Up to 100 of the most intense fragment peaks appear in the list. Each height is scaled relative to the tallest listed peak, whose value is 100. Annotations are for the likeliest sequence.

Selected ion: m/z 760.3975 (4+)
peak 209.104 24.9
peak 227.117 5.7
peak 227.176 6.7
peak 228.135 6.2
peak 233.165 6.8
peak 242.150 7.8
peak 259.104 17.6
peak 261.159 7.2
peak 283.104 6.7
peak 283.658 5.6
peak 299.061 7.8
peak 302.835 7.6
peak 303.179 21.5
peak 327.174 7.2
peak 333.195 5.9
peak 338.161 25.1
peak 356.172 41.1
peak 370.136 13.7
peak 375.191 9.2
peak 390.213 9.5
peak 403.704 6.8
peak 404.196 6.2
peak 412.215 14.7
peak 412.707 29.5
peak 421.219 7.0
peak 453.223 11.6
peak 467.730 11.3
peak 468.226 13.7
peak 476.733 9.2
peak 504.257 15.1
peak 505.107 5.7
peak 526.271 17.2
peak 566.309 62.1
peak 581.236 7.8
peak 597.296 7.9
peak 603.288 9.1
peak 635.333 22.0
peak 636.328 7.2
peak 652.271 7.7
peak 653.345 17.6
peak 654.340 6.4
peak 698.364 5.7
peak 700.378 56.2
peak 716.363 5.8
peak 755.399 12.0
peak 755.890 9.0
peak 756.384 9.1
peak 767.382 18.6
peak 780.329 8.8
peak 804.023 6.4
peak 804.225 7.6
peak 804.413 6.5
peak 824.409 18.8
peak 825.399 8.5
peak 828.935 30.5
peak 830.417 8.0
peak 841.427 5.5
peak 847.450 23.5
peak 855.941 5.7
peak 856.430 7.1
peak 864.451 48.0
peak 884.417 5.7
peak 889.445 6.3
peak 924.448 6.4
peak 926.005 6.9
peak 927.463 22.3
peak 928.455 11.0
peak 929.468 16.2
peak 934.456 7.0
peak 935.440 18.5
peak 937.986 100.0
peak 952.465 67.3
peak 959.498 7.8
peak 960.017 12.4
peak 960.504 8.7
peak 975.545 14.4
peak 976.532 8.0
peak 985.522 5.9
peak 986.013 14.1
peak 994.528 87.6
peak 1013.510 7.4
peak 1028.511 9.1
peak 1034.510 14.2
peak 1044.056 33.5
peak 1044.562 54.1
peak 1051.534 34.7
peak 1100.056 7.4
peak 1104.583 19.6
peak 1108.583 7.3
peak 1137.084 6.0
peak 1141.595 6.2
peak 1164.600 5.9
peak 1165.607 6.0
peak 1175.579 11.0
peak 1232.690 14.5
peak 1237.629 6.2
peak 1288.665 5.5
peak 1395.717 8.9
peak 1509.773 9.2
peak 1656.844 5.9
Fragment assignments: 333.195 is y2 +WK; 390.213 is y3 +G; 504.257 is y4 +N; 700.378 is y6 +PV; 847.450 is y7 +F; 975.545 is y8 +K; 1104.583 is y9 +E; 1232.690 is y10 +K; 698.364 is y11²⁺ +Y; 1509.773 is y12 +N; 755.399 is y12²⁺; 1656.844 is y13 +F; 828.935 is y13²⁺; 864.451 is y14²⁺ +A; 937.986 is y15²⁺ +F; 994.528 is y16²⁺ +L; 1044.056 is y17²⁺ +V; 209.104 is b2 +HA; 356.172 is b3 +F; 453.223 is b4 +P; 227.117 is b4²⁺; 566.309 is b5 +L; 283.658 is b5²⁺; 653.345 is b6 +S; 327.174 is b6²⁺; 767.382 is b7 +N; 824.409 is b8 +G; 412.707 is b8²⁺; 952.465 is b9 +Q; 476.733 is b9²⁺; 1051.534 is b10 +V; 526.271 is b10²⁺; 1164.600 is b11 +L; 830.417 is y7-NH3; 855.941 is y14-NH3²⁺; 929.468 is y15-NH3²⁺; 985.522 is y16-H2O²⁺; 986.013 is y16-NH3²⁺; 338.161 is b3-H2O; 635.333 is b6-H2O; 375.191 is b7-H2O²⁺; 403.704 is b8-H2O²⁺; 404.196 is b8-NH3²⁺; 934.456 is b9-H2O; 935.440 is b9-NH3; 467.730 is b9-H2O²⁺; 468.226 is b9-NH3²⁺; 1034.510 is b10-NH3; 756.384 is b14-H2O²⁺; 959.498 is b17-NH3²⁺; 755.890 is prec-H2O⁴⁺; 228.135 is int QV; 233.165 is int LF-CO; 259.104 is int SNG; 261.159 is int LF; 597.296 is int PLSNGQ; 1044.562 is y17²⁺ iso1; 1165.607 is b11 iso1
Best match: HAFPLSNGQVLFAFNYKEKFPVNGWK
Reliability: firm
Matched intensity: 77%
Cleavages seen: 22 of 25
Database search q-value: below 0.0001
From protein: Phosphatidylinositol-3-phosphate phosphatase MTMR1 (Mtmr1, Q9Z2C4)
Position in protein: 207-232
Taxon: Mus musculus
Precursor neutral mass: 3037.561 Da

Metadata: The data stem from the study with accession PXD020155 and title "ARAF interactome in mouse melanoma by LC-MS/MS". Sample species: Mus musculus. Experimental condition: strain: NRAS-mutated mouse melanoma cells; material: cultured melanoma cells; medium: HAM F-12 with 10% fetal bovine serum; extract: anti-ARAF immunoprecipitation, on-bead tryptic digest. Proteolytic enzyme: trypsin. How were the spectra acquired? On Q Exactive HF-X, using HCD.